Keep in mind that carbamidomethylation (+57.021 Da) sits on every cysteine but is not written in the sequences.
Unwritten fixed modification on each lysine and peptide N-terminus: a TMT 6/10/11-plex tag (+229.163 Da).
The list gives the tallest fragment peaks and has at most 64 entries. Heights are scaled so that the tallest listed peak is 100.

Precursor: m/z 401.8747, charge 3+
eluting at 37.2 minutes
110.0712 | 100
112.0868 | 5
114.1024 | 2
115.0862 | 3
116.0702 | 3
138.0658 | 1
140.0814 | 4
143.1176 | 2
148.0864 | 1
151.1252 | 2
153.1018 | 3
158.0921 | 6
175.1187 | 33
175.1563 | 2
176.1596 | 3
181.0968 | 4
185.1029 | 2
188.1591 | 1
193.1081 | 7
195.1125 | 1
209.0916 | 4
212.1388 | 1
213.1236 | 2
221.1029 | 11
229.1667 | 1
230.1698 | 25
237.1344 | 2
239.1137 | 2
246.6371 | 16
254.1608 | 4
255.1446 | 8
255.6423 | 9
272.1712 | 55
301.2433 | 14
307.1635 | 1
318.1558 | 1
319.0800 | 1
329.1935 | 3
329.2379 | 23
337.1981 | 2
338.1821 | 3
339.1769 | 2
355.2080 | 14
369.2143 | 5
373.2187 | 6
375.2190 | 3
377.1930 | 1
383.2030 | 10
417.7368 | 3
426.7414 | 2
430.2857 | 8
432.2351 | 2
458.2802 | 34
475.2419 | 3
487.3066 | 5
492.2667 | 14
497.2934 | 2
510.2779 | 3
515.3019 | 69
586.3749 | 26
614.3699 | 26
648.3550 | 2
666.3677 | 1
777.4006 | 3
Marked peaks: 175.1187 -> y1, 272.1712 -> y2, 329.2379 -> b1, 458.2802 -> b2, 515.3019 -> b3, 614.3699 -> b4, 158.0921 -> y1-NH3, 254.1608 -> y2-H2O, 255.1446 -> y2-NH3, 355.2080 -> y3-H3PO4, 492.2667 -> y4-H3PO4, 246.6371 -> y4-H3PO4(2+), 648.3550 -> y6-H3PO4, 777.4006 -> y7-H3PO4, 497.2934 -> b3-H2O, 417.7368 -> b6-H3PO4(2+), 301.2433 -> a1, 430.2857 -> a2, 487.3066 -> a3, 586.3749 -> a4, 369.2143 -> prec-H3PO4(3+), 237.1344 -> int(VH), 319.0800 -> int(HT(+79.97)), 110.0712 -> Imm-H, 112.0868 -> Imm-R-NH3, 230.1698 -> whole tag
Rank 1: VEGVHT(+79.97)PR
Est. probability: 0.99
Calculated monoisotopic mass: 1202.6012 Da
Mass error: +0.9 ppm
Share of listed intensity explained: 82%
Cleavages seen: 6 of 7
Neutral mass: 1202.602 Da
Order not shown by the fragments: H5-T6

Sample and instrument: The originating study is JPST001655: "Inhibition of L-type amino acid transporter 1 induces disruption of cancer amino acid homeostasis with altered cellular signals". This sample is of Homo sapiens origin. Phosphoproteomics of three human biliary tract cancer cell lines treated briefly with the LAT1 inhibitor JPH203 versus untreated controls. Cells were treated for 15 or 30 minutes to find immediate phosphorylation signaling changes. Recorded for this sample: material: biliary tract cancer cells; strain: KKU-100; time: 30 min; extract: Fe(III)-IMAC phosphopeptide enrichment. The peptides come from proteins digested with trypsin. The experiment used Q Exactive as its mass spectrometer.